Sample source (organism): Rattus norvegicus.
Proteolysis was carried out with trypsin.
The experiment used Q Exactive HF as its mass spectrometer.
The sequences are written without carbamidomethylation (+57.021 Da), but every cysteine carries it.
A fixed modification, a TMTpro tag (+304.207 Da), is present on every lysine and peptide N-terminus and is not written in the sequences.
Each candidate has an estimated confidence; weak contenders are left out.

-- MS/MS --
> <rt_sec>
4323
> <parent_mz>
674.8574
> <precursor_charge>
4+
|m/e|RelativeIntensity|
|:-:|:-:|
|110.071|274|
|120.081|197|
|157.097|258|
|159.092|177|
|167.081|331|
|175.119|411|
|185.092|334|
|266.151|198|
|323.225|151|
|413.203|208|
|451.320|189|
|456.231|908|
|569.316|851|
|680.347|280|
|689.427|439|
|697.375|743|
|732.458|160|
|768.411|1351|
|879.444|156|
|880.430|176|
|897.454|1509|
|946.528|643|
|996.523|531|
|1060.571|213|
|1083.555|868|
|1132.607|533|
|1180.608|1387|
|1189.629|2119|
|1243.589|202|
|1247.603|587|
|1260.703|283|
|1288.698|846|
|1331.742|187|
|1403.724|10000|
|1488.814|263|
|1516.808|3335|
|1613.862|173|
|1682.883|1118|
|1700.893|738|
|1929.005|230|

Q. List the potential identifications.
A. RIDGAEWGVDLPSVEAQLGSHR
Certainty: confident
Not ruled out: none close

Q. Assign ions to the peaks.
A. imm(H) = 110.071 | internal-GV = 157.097 | imm(W) = 159.092 | internal-PS-H2O = 167.081 | y1 = 175.119 | internal-PS = 185.092 | internal-DLPS = 413.203 | y4 = 456.231 | y5 = 569.316 | y6-NH3 = 680.347 | b3 = 689.427 | y6 = 697.375 | y7 = 768.411 | y8-H2O = 879.444 | y8-NH3 = 880.430 | y8 = 897.454 | b6 = 946.528 | y9 = 996.523 | y10 = 1083.555 | b7 = 1132.607 | y11 = 1180.608 | b8 = 1189.629 | a9 = 1260.703 | b9 = 1288.698 | b10 = 1403.724 | a11 = 1488.814 | b11 = 1516.808 | b12 = 1613.862 | b13-H2O = 1682.883 | b13 = 1700.893 | b15 = 1929.005

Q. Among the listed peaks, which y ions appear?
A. y1, y4, y5, y6, y7, y8, y9, y10 and y11.

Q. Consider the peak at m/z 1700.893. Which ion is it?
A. At m/z 1700.893 the ion is b13, which denotes the first 13 residues (RIDGAEWGVDLPS), charge 1+.

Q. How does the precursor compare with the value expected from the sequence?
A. m/z (calc) = 674.8573; error = +0.1 ppm.

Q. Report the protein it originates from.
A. Plectin (Plec, P30427), residues 678 to 699.